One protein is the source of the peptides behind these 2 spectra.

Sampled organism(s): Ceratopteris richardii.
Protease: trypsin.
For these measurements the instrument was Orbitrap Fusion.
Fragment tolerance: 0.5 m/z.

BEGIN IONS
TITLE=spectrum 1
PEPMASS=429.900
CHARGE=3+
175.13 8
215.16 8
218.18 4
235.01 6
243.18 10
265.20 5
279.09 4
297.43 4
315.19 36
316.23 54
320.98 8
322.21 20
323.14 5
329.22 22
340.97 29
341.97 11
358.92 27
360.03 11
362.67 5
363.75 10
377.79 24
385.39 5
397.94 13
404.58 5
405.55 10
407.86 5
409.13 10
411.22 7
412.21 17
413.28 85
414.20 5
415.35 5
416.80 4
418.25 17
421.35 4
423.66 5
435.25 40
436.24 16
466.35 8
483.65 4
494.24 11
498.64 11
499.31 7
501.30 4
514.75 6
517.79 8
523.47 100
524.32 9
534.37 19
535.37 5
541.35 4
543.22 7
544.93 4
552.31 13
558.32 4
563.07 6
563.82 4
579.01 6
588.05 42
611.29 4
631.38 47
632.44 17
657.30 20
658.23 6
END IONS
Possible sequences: {"LENHYPVLFR": "99%"}
Peak assignments: 175.13 -> y(1)+; 215.16 -> a(2)+; 243.18 -> b(2)+; 316.23 -> y(5)++; 322.21 -> y(2)+; 329.22 -> a(3)+ or b(5)++; 377.79 -> b(6)++; 397.94 -> y(6)++; 418.25 -> y(3)-NH3+ or b(7)-H2O++; 435.25 -> y(3)+; 436.24 -> y(3)+ 13C; 466.35 -> y(7)++; 494.24 -> b(4)+; 523.47 -> y(8)++; 534.37 -> y(4)+; 535.37 -> y(4)+ 13C; 588.05 -> y(9)++; 631.38 -> y(5)+; 632.44 -> y(5)+ 13C; 657.30 -> b(5)+; 658.23 -> b(5)+ 13C

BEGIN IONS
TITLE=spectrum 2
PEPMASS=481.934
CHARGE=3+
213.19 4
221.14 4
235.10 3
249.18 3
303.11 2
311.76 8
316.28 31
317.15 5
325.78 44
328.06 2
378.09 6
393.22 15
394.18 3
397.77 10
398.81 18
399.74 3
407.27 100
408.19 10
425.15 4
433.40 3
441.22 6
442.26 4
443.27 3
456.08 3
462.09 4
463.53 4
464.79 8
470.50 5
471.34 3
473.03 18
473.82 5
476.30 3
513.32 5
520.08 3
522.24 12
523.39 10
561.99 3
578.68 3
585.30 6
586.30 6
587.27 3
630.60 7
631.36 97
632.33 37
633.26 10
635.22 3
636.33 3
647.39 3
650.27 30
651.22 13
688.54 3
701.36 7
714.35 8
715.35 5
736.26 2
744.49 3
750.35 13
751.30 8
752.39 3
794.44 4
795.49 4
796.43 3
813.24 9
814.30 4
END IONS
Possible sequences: {"RLENHYPVLFR": "99%"}
Peak assignments: 316.28 -> y(5)++; 325.78 -> b(5)++; 397.77 -> y(6)++; 407.27 -> b(6)++; 513.32 -> b(4)+; 631.36 -> y(5)+; 632.33 -> y(5)+ 13C; 650.27 -> b(5)+; 651.22 -> b(5)+ 13C; 794.44 -> y(6)+; 813.24 -> b(6)+; 814.30 -> b(6)+ 13C

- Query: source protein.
  Glycine cleavage system P protein (KP509_33G048300, A0A8T2QQG9).

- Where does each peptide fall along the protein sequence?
  RLENHYPVLFR (860-870), LENHYPVLFR (861-870).

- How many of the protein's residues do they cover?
  1% (11 of 1032 residues).